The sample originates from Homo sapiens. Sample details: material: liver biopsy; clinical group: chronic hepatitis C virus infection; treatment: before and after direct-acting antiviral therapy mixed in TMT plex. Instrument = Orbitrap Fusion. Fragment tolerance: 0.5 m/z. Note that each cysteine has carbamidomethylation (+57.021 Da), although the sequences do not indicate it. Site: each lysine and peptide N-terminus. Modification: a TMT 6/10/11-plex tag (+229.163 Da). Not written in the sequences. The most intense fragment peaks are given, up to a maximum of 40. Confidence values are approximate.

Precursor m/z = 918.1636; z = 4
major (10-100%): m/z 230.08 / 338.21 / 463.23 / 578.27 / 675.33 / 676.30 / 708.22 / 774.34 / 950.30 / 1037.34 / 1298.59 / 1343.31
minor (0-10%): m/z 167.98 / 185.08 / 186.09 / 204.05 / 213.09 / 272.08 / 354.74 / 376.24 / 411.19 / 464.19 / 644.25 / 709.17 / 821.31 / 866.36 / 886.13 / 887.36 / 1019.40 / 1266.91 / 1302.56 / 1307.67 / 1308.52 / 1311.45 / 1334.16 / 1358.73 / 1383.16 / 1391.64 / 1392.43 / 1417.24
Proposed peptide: no reliable match
Precursor neutral mass: 3668.625 Da